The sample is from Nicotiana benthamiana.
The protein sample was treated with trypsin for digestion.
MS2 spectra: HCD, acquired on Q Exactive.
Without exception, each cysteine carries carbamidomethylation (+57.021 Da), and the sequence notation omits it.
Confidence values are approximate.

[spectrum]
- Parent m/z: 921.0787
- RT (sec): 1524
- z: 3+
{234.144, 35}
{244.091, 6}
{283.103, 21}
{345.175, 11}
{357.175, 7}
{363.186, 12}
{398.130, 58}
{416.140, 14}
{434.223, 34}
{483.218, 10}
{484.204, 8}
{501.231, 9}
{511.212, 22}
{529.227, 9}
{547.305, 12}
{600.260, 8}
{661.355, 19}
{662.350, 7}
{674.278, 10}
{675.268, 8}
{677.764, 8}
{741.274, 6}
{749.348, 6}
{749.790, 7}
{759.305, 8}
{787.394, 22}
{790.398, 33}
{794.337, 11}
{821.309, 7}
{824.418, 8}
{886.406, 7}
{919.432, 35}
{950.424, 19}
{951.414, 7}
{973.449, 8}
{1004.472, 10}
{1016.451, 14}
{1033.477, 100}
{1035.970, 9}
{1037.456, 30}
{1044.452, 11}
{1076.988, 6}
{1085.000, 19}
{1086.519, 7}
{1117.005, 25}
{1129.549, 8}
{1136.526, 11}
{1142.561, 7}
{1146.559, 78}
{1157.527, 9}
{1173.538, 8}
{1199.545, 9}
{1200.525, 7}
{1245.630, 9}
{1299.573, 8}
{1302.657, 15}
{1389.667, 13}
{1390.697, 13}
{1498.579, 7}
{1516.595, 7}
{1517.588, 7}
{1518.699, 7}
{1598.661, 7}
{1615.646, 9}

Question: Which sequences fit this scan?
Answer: EGNDLYM[Oxidation]EM[Oxidation]KESGVINEENIAESK
Est. probability: 99%

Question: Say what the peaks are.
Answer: y2 at 234.144, internal NE at 244.091, b3-H2O at 283.103, y3-H2O at 345.175, internal INE at 357.175, y3 at 363.186, b4-H2O at 398.130, b4 at 416.140, y4 at 434.223, a5 at 501.231, b5-H2O at 511.212, b5 at 529.227, y5 at 547.305, y6 at 661.355, b6-H2O at 674.278, b6-NH3 at 675.268, b11-H2O 2+ at 677.764, b13-H2O 2+ at 749.790, y7 at 790.398, b7-H2O at 821.309, y8 at 919.432, y9-NH3 at 1016.451, y9 at 1033.477, y19-CH4SO 2+ at 1085.000, y19 2+ at 1117.005, y10-NH3 at 1129.549, y10 at 1146.559, y20 2+ at 1173.538, y11 at 1245.630, y12 at 1302.657, y13 at 1389.667, b13-H2O at 1498.579, b13 at 1516.595, b13 iso1 at 1517.588, y14 at 1518.699, b14 at 1615.646

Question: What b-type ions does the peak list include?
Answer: b4, b5, b13 and b14.

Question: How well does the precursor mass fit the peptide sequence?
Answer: Expected m/z 921.0775; deviation +1.3 ppm.

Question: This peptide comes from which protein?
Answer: ATP synthase subunit beta, chloroplastic (atpB, Q3C1J5, Nicotiana sylvestris), residues 208 to 231 (other genes whose proteins hold it: 1).